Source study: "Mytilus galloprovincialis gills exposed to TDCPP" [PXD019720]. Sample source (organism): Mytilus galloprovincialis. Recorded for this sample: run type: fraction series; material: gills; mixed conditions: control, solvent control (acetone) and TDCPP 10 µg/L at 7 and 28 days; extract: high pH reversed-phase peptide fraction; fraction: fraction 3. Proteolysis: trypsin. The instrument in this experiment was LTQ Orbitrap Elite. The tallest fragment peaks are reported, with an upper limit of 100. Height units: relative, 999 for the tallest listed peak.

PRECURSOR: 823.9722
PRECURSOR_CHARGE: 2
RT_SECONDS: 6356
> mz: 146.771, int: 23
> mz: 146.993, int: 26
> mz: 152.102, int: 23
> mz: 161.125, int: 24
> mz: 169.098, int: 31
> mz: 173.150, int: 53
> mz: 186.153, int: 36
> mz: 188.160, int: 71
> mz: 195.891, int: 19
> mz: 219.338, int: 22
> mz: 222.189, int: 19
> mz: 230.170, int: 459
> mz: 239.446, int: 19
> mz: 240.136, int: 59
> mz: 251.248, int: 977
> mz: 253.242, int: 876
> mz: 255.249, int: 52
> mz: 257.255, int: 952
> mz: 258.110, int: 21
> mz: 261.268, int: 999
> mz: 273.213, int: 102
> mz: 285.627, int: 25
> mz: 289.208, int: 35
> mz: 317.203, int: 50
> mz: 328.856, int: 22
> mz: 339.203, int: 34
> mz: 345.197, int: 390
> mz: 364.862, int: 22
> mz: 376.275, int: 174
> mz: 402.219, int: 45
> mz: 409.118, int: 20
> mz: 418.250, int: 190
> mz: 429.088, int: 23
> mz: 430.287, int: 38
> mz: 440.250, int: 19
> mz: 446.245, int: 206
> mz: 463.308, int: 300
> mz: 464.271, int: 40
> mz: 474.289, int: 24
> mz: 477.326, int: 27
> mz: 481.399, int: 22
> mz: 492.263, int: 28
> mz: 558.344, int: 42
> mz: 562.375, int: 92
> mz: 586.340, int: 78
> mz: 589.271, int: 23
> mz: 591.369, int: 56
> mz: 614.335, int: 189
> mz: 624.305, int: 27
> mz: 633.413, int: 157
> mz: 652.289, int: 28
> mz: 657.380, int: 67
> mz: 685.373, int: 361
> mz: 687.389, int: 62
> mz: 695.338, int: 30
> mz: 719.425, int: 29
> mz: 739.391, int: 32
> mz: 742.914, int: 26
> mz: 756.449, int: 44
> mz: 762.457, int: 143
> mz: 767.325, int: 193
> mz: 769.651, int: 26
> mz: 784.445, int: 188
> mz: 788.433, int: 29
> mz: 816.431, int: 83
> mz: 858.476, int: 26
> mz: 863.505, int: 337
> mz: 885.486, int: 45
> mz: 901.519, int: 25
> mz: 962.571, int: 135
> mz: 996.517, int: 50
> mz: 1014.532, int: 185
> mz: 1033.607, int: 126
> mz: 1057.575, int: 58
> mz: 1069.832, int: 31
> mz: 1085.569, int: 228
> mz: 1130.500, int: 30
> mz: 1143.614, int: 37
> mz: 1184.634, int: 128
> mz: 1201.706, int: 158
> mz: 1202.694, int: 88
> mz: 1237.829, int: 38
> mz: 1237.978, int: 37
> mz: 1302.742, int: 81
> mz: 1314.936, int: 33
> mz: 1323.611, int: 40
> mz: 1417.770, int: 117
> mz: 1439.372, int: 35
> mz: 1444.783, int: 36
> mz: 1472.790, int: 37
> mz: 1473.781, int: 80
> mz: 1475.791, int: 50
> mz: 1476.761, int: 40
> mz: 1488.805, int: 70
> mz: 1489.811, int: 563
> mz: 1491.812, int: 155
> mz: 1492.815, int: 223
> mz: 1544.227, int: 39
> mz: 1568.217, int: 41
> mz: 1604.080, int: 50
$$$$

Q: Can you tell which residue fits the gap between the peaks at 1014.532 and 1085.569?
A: The interval measures 71.037 and matches alanine (A), residue mass 71.037.

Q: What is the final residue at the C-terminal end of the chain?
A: Lysine (K)

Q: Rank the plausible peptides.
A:
  (tmt)-DTPAAVTEAVSK(tmt) 99%

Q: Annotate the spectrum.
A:
intact tag: 230.170
b1: 345.197
b5: 685.373
y6: 863.505
y2: 463.308
b9: 1085.569
b2: 446.245
a2: 418.250
b4: 614.335
b6: 784.445
b8: 1014.532
y1: 376.275
y10: 1201.706
y4: 633.413
y5: 762.457
y7: 962.571
b10: 1184.634
y8: 1033.607
y3: 562.375
y11: 1302.742
a4: 586.340
a5: 657.380
internal PAA: 240.136
a1: 317.203
b8-H2O: 996.517
b7: 885.486
a6: 756.449
internal PAAV: 339.203
internal PAAVT: 440.250
Apparently also in the isolation window: (tmt)-SLQEELQNTK(tmt), 2+, precursor 824.47. Ions: b2 430.287, y2 477.326, b3 558.344, y3 591.369, b4 687.389, y4 719.425, b5 816.431, b7 1057.575